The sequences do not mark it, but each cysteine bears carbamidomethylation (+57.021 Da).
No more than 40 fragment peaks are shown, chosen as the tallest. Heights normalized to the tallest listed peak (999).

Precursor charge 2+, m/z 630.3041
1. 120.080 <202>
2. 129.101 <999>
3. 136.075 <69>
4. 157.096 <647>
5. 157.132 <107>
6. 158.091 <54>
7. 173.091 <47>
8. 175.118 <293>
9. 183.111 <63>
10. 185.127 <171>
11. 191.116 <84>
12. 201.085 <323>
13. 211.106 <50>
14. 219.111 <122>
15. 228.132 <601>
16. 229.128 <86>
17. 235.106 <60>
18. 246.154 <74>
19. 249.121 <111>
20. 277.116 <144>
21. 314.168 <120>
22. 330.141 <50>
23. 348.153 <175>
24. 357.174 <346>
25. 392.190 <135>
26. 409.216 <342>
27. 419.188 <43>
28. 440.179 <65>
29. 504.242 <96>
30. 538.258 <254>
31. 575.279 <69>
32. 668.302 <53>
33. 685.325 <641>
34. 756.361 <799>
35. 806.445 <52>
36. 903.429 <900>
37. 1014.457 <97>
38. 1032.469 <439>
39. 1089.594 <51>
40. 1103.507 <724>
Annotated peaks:
175.118 y1 +R
246.154 y2 +A
409.216 y3 +Y
538.258 y4 +E
685.325 y5 +F
756.361 y6 +A
903.429 y7 +F
1032.469 y8 +E
1103.507 y9 +A
157.096 b1 +(+43.01)-I
228.132 b2 +A
357.174 b3 +E
504.242 b4 +F
575.279 b5 +A
1014.457 b8 +FEY
158.091 y1-NH3
229.128 y2-NH3
392.190 y3-NH3
668.302 y5-NH3
129.101 a1
173.091 internal AE-CO
191.116 internal FA-CO
201.085 internal AE
219.111 internal FA
235.106 internal YA
249.121 internal EF-CO
277.116 internal EF
330.141 internal AEF-H2O
348.153 internal AEF
419.188 internal AEFA
440.179 internal FEY
120.080 imm(F)
136.075 imm(Y)
Best match: (+43.01)-IAEFAFEYAR
Estimated probability: 99%
Competing matches: nothing close
Mods: carbamylation on the N-terminus
Calculated mass: 1258.5982 Da
Error: -3.6 ppm
Share of listed intensity explained: 94%
Cleavages seen: 9 of 9
Protein match: Isocitrate dehydrogenase [NAD] subunit alpha, mitochondrial (IDH3A, P50213)
Residues: 179-188

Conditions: This one is from Homo sapiens. Digestion enzyme: trypsin. Fragmentation used: HCD.